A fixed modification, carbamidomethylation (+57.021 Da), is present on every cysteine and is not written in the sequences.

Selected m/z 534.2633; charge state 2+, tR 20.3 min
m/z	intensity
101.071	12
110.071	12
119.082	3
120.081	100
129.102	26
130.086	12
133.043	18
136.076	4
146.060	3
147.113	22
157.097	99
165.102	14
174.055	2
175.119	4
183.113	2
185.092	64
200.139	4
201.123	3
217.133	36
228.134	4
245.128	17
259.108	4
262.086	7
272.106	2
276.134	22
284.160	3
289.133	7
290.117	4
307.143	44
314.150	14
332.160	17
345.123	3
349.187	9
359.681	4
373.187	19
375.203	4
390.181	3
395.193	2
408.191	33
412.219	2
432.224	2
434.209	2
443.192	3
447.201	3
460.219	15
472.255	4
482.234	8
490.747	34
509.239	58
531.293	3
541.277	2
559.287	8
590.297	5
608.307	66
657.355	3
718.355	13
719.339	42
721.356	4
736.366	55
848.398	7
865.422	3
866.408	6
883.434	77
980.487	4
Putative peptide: SPFQVTTCK [high, 99%]
Modified residues: only the fixed ones; Error: +0.3 ppm; Share of listed intensity explained: 92%; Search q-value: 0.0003; From protein: Angiogenin (Ang, P21570); Location: 97-105; Neutral mass: 1066.512 Da; Residues whose order the peaks leave open: none
Fragment ions:
* 147.113 = y1
* 307.143 = y2
* 408.191 = y3
* 509.239 = y4
* 608.307 = y5
* 736.366 = y6
* 883.434 = y7
* 980.487 = y8
* 490.747 = y8++
* 185.092 = b2
* 332.160 = b3
* 460.219 = b4
* 559.287 = b5
* 129.102 = y1-H2O
* 130.086 = y1-NH3
* 289.133 = y2-H2O
* 290.117 = y2-NH3
* 390.181 = y3-H2O
* 590.297 = y5-H2O
* 718.355 = y6-H2O
* 719.339 = y6-NH3
* 359.681 = y6-H2O++
* 865.422 = y7-H2O
* 866.408 = y7-NH3
* 482.234 = y8-NH3++
* 314.150 = b3-H2O
* 443.192 = b4-NH3
* 541.277 = b5-H2O
* 157.097 = a2
* 432.224 = a4
* 531.293 = a5
* 183.113 = internal-VT-H2O
* 200.139 = internal-QV-CO
* 201.123 = internal-VT
* 217.133 = internal-PF-CO
* 228.134 = internal-QV
* 245.128 = internal-PF
* 262.086 = internal-TC
* 276.134 = internal-FQ
* 373.187 = internal-PFQ
* 375.203 = internal-FQV
* 472.255 = internal-PFQV
* 101.071 = imm. Q
* 120.081 = imm. F
* 133.043 = imm. C(cam)

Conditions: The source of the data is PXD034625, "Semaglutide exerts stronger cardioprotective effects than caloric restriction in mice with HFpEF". Source species: Mus musculus. Recorded for this sample: material: blood plasma. Proteins were proteolysed with trypsin. The peptide ions were fragmented by HCD.